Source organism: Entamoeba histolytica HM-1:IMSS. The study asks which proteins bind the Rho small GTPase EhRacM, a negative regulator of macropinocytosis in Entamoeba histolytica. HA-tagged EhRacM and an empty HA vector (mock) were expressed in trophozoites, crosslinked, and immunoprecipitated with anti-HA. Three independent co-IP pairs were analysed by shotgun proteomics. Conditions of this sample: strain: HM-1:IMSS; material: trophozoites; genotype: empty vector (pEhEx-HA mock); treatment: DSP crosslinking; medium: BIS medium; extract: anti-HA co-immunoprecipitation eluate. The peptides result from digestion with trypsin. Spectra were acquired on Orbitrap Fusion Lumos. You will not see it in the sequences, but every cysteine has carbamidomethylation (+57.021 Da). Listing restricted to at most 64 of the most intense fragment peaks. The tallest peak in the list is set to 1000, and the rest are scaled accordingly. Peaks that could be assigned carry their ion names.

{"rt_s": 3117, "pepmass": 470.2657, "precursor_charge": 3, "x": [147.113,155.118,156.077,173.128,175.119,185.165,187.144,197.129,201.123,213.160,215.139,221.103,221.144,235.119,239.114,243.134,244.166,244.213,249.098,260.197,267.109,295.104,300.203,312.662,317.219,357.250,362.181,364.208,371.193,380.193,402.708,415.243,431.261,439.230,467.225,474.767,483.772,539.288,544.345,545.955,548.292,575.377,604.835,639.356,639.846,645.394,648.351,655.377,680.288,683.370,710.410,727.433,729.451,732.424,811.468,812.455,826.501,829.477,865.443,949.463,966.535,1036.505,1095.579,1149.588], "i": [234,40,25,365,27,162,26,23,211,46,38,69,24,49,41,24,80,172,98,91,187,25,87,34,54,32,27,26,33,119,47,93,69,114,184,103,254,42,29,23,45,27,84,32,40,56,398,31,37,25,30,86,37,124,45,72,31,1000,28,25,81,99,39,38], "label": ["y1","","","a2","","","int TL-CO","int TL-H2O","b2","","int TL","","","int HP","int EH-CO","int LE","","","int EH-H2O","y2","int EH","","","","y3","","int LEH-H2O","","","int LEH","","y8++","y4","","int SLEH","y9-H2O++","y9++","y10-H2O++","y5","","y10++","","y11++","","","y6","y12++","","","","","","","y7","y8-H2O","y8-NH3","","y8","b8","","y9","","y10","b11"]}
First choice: LSLEHPSTLNGLK, near certain
Mods: none
Source protein: MIT domain protein (EHI_093860, C4LYH7)
Neutral mass: 1407.775 Da